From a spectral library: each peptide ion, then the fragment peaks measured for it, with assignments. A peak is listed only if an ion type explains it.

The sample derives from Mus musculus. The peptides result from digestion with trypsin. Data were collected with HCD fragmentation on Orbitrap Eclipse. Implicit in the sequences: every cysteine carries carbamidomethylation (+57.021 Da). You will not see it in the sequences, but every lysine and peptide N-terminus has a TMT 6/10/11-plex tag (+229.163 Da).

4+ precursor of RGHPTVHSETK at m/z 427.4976
(110.07,100) [Imm-H]
(189.09,6) [internal-SE-CO]
(193.64,3) [b1 2+]
(217.08,3) [internal-SE]
(225.10,4) [internal-HS]
(230.17,30) [tag ion]
(282.17,3) [b3-NH3 2+]
(290.68,11) [b3 2+]
(339.21,11) [b4 2+]
(376.28,29) [y1]
(380.72,59) [b5-H2O 2+]
(386.27,3) [b1]
(389.73,35) [b5 2+]
(430.26,8) [b6-H2O 2+]
(439.26,17) [b6 2+]
(443.29,4) [b2]
(456.26,3) [y6-H2O 2+]
(459.31,3) [y2-H2O]
(477.32,35) [y2]
(507.79,3) [b7 2+]
(552.36,7) [a3]
(563.32,14) [b3-NH3]
(580.35,13) [b3]
(588.35,6) [y3-H2O]
(606.37,10) [y3]
(675.39,3) [y4-H2O]
(693.40,14) [y4]
(760.44,3) [b5-H2O]
(849.52,9) [a6]
(877.52,3) [b6]
Est. probability: 0.99

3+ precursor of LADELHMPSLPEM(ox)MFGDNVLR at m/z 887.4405
(110.07,84) [Imm-H]
(120.08,4) [Imm-F]
(157.10,4) [internal-PS-CO]
(167.08,9) [internal-PS-H2O]
(175.12,12) [y1]
(185.09,8) [internal-PS]
(199.11,6) [internal-PE-CO]
(227.10,14) [internal-PE]
(229.10,2) [internal-MP]
(230.17,25) [tag ion]
(269.11,4) [internal-HM]
(280.17,3) [internal-PSL-H2O]
(288.20,3) [y2]
(298.12,4) [internal-MPS-H2O]
(298.18,3) [internal-PSL]
(315.26,4) [a1]
(316.13,4) [internal-MPS]
(343.25,9) [b1]
(374.14,3) [internal-PEM(ox)]
(380.19,3) [internal-ELH]
(414.29,6) [b2]
(454.76,31) [b6 2+]
(484.29,4) [y4-NH3]
(501.31,26) [y4]
(520.28,5) [b7 2+]
(529.32,38) [b3]
(603.31,3) [b9-H2O 2+]
(603.81,3) [b9-H2O 2+ 13C]
(612.32,2) [b9 2+]
(630.37,12) [a4]
(658.36,87) [b4]
(673.36,8) [y6]
(743.45,20) [a5]
(771.44,100) [b5]
(803.41,2) [y7-NH3]
(820.43,10) [y7]
(880.51,9) [a6]
(908.50,20) [b6]
(951.47,4) [y8]
(1034.51,12) [y9-CH4SO]
(1039.54,5) [b7]
(1163.55,5) [y10-CH4SO]
(1260.60,36) [y11-CH4SO]
(1324.60,6) [y11]
(1373.69,3) [y12-CH4SO]
(1374.68,3) [y12-CH4SO 13C]
(1460.72,3) [y13-CH4SO]
(1461.72,5) [y13-CH4SO 13C]
(1557.77,20) [y14-CH4SO]
Est. probability: 0.95

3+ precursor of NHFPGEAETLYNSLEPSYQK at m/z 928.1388
(110.07,12) [Imm-H]
(120.08,14) [Imm-F]
(136.08,30) [Imm-Y]
(155.08,10) [internal-PG]
(157.10,6) [internal-PS-CO]
(167.08,5) [internal-PS-H2O]
(185.09,7) [internal-PS]
(201.09,6) [internal-EA]
(202.08,5) [internal-NS]
(230.17,81) [tag ion]
(258.11,5) [internal-GEA]
(278.11,7) [internal-YN]
(284.12,31) [internal-PGE]
(314.67,10) [b3 2+]
(316.22,6) [a1]
(344.21,34) [b1]
(355.16,20) [internal-PGEA]
(376.28,49) [y1]
(391.71,12) [b5 2+]
(431.19,4) [internal-FPGE]
(453.28,34) [a2]
(456.23,35) [b6 2+]
(481.27,93) [b2]
(484.20,9) [internal-PGEAE]
(487.31,9) [y2-NH3]
(491.75,27) [b7 2+]
(504.33,24) [y2]
(556.27,17) [b8 2+]
(585.25,5) [internal-PGEAET]
(597.79,38) [b9-H2O 2+]
(600.34,35) [a3]
(606.80,11) [b9 2+]
(611.31,4) [b3-NH3]
(628.34,100) [b3]
(667.40,16) [y3]
(754.43,18) [y4]
(782.41,6) [b5]
(851.48,58) [y5]
(883.46,4) [a6]
(911.46,14) [b6]
(962.51,6) [y6-H2O]
(980.52,6) [y6]
(982.49,7) [b7]
(1111.54,6) [b8]
(1194.57,6) [b9-H2O]
Est. probability: 0.99

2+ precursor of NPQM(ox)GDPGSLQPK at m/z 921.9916
(155.08,4) [internal-PG]
(198.12,3) [internal-PQ-CO]
(224.10,7) [internal-PGS-H2O]
(226.12,16) [internal-PQ]
(230.17,100) [tag ion]
(242.11,9) [internal-PGS]
(316.22,32) [a1]
(344.21,57) [b1]
(355.20,5) [internal-PGSL]
(376.28,17) [y1]
(441.27,7) [b2]
(473.33,81) [y2]
(483.26,6) [internal-PGSLQ]
(541.33,12) [a3]
(545.20,4) [internal-PQM(ox)GD]
(552.30,3) [b3-NH3]
(569.32,14) [b3]
(583.38,5) [y3-H2O]
(584.36,10) [y3-NH3]
(601.39,4) [y3]
(652.36,3) [b4-CH4SO]
(709.38,2) [b5-CH4SO]
(714.47,3) [y4]
(801.50,2) [y5]
(824.41,19) [b6-CH4SO]
(888.41,3) [b6]
(938.55,4) [y7-NH3]
(955.57,17) [y7]
Est. probability: 0.99

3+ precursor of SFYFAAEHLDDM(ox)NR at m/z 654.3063
(110.07,100) [Imm-H]
(120.08,52) [Imm-F]
(136.08,21) [Imm-Y]
(158.09,6) [y1-NH3]
(175.12,19) [y1]
(223.16,14) [internal-HL-CO]
(230.17,41) [tag ion]
(251.15,12) [internal-HL]
(267.11,11) [y4-H2O 2+]
(272.14,8) [y2-NH3]
(283.14,5) [internal-FY-CO]
(289.16,9) [y2]
(289.21,6) [a1]
(311.14,4) [internal-FY]
(317.20,24) [b1]
(338.15,8) [internal-AEH]
(344.15,3) [internal-LDD]
(366.18,4) [internal-HLD]
(372.20,44) [y3-CH4SO]
(426.70,11) [y7-CH4SO 2+]
(436.20,7) [y3]
(436.28,16) [a2]
(446.26,4) [b2-H2O]
(458.70,4) [y7 2+]
(464.27,56) [b2]
(481.20,5) [internal-HLDD]
(487.23,34) [y4-CH4SO]
(551.22,5) [y4]
(591.79,6) [b8 2+]
(599.34,26) [a3]
(602.25,43) [y5-CH4SO]
(627.33,98) [b3]
(666.25,11) [y5]
(715.34,49) [y6-CH4SO]
(746.41,19) [a4]
(774.40,71) [b4]
(779.34,10) [y6]
(817.44,8) [a5]
(845.44,59) [b5]
(852.40,22) [y7-CH4SO]
(888.48,5) [a6]
(916.48,35) [b6]
(981.44,9) [y8-CH4SO]
(1017.52,7) [a7]
(1018.53,7) [a7 13C]
(1045.52,31) [b7]
(1052.48,9) [y9-CH4SO]
(1123.51,5) [y10-CH4SO]
Est. probability: 0.99